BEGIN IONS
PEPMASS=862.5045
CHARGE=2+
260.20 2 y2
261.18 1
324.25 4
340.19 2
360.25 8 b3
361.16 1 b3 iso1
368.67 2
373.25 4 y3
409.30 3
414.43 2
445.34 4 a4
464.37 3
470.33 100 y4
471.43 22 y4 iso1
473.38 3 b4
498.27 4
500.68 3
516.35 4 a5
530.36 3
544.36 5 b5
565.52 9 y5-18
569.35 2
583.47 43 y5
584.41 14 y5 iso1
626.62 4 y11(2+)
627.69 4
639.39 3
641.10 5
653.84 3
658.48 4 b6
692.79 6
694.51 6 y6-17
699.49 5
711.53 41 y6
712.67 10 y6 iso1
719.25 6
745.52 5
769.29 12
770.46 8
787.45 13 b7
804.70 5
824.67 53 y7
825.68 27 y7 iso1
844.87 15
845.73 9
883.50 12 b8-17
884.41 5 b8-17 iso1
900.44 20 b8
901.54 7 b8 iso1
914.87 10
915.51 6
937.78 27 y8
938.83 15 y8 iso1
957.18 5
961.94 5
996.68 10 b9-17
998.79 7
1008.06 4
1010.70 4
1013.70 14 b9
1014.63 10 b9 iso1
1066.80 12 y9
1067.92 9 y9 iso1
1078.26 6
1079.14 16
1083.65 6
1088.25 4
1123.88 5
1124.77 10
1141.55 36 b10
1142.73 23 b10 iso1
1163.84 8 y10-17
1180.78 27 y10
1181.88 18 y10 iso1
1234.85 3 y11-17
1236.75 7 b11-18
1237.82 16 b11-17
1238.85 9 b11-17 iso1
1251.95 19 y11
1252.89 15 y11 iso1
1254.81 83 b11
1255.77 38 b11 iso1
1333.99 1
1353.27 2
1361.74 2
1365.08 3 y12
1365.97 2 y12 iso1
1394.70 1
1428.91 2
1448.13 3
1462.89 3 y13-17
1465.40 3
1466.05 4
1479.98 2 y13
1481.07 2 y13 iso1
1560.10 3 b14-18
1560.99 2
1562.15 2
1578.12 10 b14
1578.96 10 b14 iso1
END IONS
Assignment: MLDIANEILQLPLLK (firm)
Modifications: none; Chemical formula: C79H138N18O22S; Precursor mass error: -0.5 ppm; Intensity explained: 79%; Bond coverage: 13 of 14; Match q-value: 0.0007; Organism: Staphylococcus aureus

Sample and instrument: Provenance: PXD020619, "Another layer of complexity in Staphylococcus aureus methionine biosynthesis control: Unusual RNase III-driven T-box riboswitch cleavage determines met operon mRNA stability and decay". Sample organism: Staphylococcus aureus subsp. aureus str. Newman. Sample conditions: strain: Newman; material: cells; medium: chemically defined medium without methionine; treatment: methionine addition after methionine deprivation; dose: 10 mM methionine. Digestion: trypsin. Fragment m/z values are accurate only to about 0.5.